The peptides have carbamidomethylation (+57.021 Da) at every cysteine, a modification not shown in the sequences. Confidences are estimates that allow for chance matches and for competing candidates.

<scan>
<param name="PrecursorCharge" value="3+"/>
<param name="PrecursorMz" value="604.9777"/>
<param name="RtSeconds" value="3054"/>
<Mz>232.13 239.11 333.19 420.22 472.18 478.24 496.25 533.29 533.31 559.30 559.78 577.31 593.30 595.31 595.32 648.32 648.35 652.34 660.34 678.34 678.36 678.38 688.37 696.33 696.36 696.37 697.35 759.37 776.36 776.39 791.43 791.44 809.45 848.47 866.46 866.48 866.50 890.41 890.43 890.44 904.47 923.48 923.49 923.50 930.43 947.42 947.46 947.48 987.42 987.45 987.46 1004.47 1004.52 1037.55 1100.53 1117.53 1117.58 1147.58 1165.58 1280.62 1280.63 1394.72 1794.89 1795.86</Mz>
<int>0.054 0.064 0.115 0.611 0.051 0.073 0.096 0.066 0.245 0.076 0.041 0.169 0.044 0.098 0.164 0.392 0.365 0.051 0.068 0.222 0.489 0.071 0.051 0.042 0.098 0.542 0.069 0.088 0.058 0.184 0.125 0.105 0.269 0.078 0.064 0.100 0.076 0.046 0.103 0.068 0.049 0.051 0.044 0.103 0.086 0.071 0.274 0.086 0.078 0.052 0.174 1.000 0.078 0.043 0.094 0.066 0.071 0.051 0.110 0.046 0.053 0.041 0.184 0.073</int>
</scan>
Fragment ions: {"y3": 333.19, "y4": 420.22, "y5": 533.31, "y7": 776.39, "y8": 890.44, "y9": 947.46, "y10": 1004.47, "b2": 239.11, "b5": 496.25, "b6": 595.32, "b7": 696.37, "b8": 809.45, "b9": 866.48, "b10": 923.49, "b11": 1037.55, "b12": 1165.58, "b13": 1280.62, "b14++": 697.35, "y7-NH3": 759.37, "y9-NH3": 930.43, "y10-NH3": 987.45, "y11-NH3": 1100.53, "b5-H2O": 478.24, "b6-H2O": 577.31, "b7-H2O": 678.36, "b8-H2O": 791.44, "b9-H2O": 848.47, "b12-H2O": 1147.58}
Candidates, best first:
  HTLGSVTLGGNQDISTGR (confident)
Monoisotopic mass: 1811.9126 Da
Error: -0.7 ppm
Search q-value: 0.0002
Source protein: Synaptotagmin-2 (D915_002985, A0A2H1CL77)
Protein positions: 337-354
Protein's organism: Fasciola hepatica
Measured neutral mass: 1811.911 Da
Residues whose order the peaks leave open: H1-T2, L3-S5, T16-R18

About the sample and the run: The sample derives from Fasciola hepatica. Recorded for this sample: material: extracellular vesicles from excretory-secretory products; time: adult stage, 5 h culture; extract: gravity flow dialysis isolation. Digested with trypsin.